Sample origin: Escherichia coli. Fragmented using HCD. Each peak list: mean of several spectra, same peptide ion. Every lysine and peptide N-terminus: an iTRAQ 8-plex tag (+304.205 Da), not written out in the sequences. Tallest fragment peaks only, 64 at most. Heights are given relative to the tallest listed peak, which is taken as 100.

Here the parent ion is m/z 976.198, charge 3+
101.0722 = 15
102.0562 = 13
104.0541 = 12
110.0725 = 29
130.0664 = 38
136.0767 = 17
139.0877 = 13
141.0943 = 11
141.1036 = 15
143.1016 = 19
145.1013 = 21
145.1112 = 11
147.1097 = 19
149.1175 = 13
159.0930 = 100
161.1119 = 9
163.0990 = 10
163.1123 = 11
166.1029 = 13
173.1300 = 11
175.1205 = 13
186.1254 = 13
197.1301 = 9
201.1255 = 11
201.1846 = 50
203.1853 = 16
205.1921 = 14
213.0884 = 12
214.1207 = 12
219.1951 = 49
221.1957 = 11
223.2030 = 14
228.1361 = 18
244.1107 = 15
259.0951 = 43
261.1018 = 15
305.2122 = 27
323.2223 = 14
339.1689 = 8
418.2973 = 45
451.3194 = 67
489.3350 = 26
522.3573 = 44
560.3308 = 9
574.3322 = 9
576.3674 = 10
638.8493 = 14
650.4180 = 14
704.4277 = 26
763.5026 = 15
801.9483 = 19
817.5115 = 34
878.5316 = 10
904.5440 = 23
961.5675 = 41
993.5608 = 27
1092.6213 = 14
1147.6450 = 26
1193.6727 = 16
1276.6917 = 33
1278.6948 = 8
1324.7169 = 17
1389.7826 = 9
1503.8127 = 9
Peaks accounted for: {"451.32": "y1 +K", "522.36": "y2 +A", "650.42": "y3 +Q", "763.50": "y4 +L", "878.53": "y5 +D", "993.56": "y6 +D", "1092.62": "y7 +V", "1193.67": "y8 +T", "1324.72": "y9 +M", "418.30": "b1 +L", "489.34": "b2 +A", "576.37": "b3 +S", "704.43": "b4 +Q", "817.51": "b5 +L", "904.54": "b6 +S", "961.57": "b7 +G", "1147.65": "b8 +W", "1276.69": "b9 +E", "1389.78": "b10 +L", "1503.81": "b11 +N", "173.13": "int(LS-CO)", "186.13": "int(NV-CO)", "201.13": "int(LS)", "214.12": "int(NV)", "228.14": "int(LN)", "244.11": "int(GW)", "101.07": "Imm-Q", "102.06": "Imm-E", "104.05": "Imm-M", "159.09": "Imm-W", "305.21": "cleaved tag"}
Top hit: LASQLSGWELNVMTVDDLQAK
Match confidence: 99%
Other contenders: -
Molecular formula: C115[13C]14H212N32[15N]2O40S; Organism: Escherichia coli; Order taken from the database: none